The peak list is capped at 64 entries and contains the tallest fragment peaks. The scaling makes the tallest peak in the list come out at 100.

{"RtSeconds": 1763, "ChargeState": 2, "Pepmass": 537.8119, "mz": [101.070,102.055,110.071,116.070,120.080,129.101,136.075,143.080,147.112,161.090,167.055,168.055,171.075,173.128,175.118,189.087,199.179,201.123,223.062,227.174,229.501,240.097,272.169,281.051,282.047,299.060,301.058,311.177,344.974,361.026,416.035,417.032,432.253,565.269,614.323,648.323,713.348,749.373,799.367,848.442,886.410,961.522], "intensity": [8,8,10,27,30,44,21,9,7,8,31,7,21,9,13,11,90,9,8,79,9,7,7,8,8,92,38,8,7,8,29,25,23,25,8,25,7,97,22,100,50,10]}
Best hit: ILVTTDVASR
Reliability: confident
Mods: none
Theoretical neutral mass: 1073.6081 Da
Error: +1.1 ppm
Matched intensity: 43%
Backbone bonds with an ion: 6 of 9
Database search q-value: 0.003
Protein match: ATP-dependent RNA helicase, DEAD box family (VC_A0061, Q9KNA4)
Location: 303-312
Residues whose order the peaks leave open: T5-D6, V7-S9
Identified fragments: 175.118: y1; 432.253: y4; 648.323: y6; 749.373: y7; 848.442: y8; 961.522: y9; 227.174: b2; 199.179: a2; 173.128: int(VT-28); 201.123: int(VT)

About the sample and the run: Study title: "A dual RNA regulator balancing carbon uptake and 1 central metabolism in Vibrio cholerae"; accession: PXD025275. The sample was taken from Vibrio cholerae O1 biovar El Tor str. N16961. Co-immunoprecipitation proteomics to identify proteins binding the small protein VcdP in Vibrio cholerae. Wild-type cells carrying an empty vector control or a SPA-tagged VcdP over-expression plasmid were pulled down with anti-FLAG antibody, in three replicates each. Experimental condition: material: cell lysate immunoprecipitate; genotype: wild type with SPA-tagged vcdP over-expression plasmid; treatment: anti-FLAG pull-down; medium: LB; time: mid-log phase. Proteolysis: trypsin. Precursors were fragmented using HCD; instrument: Q Exactive Plus.